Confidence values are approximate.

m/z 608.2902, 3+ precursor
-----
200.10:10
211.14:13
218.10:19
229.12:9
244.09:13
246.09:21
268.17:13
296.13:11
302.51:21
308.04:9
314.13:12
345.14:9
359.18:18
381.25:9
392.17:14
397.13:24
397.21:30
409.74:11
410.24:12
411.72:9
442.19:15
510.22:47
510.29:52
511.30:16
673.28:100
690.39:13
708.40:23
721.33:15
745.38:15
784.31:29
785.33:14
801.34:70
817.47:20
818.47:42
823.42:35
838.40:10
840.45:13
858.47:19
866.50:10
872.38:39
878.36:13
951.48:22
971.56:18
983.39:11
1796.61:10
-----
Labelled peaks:
y2 +C(cys)R 397.13
y3 +L 510.22
y4 +Y 673.28
y5 +Q 801.34
y6 +A 872.38
b2 +LP 211.14
b4 +AV 381.25
b5 +E 510.29
b7 +PT 708.40
b8 +D 823.42
b9 +Q 951.48
y5-NH3 784.31
b7-H2O 690.39
int QA 200.10
int VE 229.12
int DQ 244.09
int PAV 268.17
int PTD-H2O 296.13
int PTD 314.13
int TDQ 345.14
int PAVE 397.21
int PTDQ 442.19
Peptide candidates: {"LPAVEPTDQAQYLC(cys)R": "85%"}
Precursor mass error: +5.4 ppm
Matched intensity: 62%
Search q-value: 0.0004

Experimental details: Sample organism: Homo sapiens. Sample details: method: label-free LC-MS/MS, Q Exactive HF-X. enzyme=trypsin. Tandem mass spectra were obtained by HCD.